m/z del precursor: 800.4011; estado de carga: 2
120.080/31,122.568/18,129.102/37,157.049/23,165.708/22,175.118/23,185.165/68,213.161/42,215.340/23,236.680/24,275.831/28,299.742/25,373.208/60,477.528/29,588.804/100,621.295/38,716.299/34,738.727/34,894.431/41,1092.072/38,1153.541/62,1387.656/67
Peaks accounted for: 120.080 -> immonium F, 129.102 -> y1-H2O, 185.165 -> a2, 213.161 -> b2, 373.208 -> y3, 894.431 -> y8, 1153.541 -> y11, 1387.656 -> y13
Top candidate: IVFSSTAATYGEPEK
Confidence: 0.90
Mods: none; Formula: C72H110N16O25; Error: +3.0 ppm; Share of listed intensity explained: 47%; Bonds covered: 4 of 14; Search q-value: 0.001; Observed mass: 1598.788 Da; Residues whose order the peaks leave open: I1-V2, F3-S4, S5-A7, A8-E12, P13-K15

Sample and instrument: Organisms in this study: Anaerostipes caccae and Pseudoramibacter alactolyticus. Sample conditions: material: cells; time: mid-exponential phase. Proteolysis: trypsin. Fragment spectra were generated by HCD and measured on Q Exactive.